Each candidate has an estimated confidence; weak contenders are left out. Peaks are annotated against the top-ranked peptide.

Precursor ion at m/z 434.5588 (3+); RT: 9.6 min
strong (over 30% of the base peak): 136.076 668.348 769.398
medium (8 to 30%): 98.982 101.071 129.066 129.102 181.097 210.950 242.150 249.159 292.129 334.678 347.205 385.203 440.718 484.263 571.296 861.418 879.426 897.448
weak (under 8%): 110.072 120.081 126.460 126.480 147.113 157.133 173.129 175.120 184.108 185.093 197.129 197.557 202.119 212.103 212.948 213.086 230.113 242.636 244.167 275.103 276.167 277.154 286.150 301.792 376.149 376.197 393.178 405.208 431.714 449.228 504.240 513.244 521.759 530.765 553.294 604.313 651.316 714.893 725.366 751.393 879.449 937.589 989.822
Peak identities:
  101.071 a2
  110.072 immonium H
  129.066 b2
  136.076 immonium Y
  175.120 y1
  185.093 int PS
  202.119 int QT-CO
  212.103 int QT-H2O
  230.113 int QT
  242.150 b3
  242.636 y4²⁺
  249.159 int LY-CO
  276.167 y2
  277.154 int LY
  286.150 y5²⁺
  292.129 int YQ
  334.678 y6²⁺
  347.205 y3
  376.197 y7-H2O²⁺
  385.203 y7²⁺
  393.178 int YQT
  405.208 b4
  440.718 y8-NH3²⁺
  449.228 y8²⁺
  484.263 y4
  521.759 y9-H2O²⁺
  530.765 y9²⁺
  553.294 y5-H2O
  571.296 y5
  651.316 y6-NH3
  668.348 y6
  751.393 y7-H2O
  769.398 y7
  879.449 y8-H2O
  897.448 y8
Suggested sequence: GALYQTPSHATR
Estimated probability: 99%
PTMs: none; Molecular formula: C56H88N18O18; Theoretical neutral mass: 1300.6524 Da; Bonds covered: 10 of 11; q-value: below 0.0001; Taxon: Sordaria macrospora; Observed mass: 1300.655 Da; Residues whose order the peaks leave open: G1-A2

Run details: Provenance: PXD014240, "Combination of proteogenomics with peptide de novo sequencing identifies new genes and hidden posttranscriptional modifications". The sample was obtained from Sordaria macrospora. Sample details: strain: R19027 (wild type); genotype: wild type; genome: PRJNA391581; material: mycelium; time: 7 days; medium: BMM liquid medium; method: trypsin digestion, pH 8. Digestion protease: trypsin.